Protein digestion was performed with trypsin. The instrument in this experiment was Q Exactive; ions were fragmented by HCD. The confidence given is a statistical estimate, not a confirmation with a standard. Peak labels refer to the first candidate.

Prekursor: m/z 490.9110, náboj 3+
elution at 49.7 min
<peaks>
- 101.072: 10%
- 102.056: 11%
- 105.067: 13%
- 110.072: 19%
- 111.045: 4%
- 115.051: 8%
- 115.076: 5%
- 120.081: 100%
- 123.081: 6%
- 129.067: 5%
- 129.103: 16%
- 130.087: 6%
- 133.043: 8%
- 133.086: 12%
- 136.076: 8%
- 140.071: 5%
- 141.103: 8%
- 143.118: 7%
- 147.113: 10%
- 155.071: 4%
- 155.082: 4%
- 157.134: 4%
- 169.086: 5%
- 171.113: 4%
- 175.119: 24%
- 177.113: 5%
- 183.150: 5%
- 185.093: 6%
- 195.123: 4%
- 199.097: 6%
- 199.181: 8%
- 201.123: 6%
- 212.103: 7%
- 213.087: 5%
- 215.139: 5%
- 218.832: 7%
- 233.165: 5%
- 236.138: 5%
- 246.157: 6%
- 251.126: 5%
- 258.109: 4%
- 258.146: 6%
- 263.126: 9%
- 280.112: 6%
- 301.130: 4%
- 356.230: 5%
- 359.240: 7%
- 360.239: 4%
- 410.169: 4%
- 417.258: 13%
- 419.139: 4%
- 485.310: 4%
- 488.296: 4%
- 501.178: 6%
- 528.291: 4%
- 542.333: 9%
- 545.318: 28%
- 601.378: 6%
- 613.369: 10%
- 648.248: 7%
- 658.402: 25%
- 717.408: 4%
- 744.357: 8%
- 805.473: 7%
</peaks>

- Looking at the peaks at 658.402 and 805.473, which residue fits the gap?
  They sit 147.071 apart, and that matches phenylalanine (F) (residue mass 147.068).

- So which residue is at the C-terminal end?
  The residue is arginine (R).

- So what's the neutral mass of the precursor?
  In daltons, 1469.711, from (m/z − 1.00728) × 3.

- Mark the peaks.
  101.072 = a1 | 102.056 = imm. E | 120.081 = imm. F | 133.043 = imm. C(cam) | 175.119 = y1 | 212.103 = b2-H2O | 213.087 = b2-NH3 | 417.258 = y2 | 501.178 = b4-H2O | 528.291 = y3-NH3 | 545.318 = y3 | 648.248 = b5-H2O | 658.402 = y4 | 805.473 = y5

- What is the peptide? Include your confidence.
  QTEC[+57.0215]FFLQK[+114.0429]R [0.99]

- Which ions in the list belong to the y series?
  y1, y2, y3, y4 and y5.

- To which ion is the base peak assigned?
  The annotation at m/z 120.081 is imm. F, which stands for the immonium ion of phenylalanine.

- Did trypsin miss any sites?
  None were missed.

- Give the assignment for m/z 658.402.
  Identity of m/z 658.402: y4 - the last 4 residues (LQKR), charge 1+.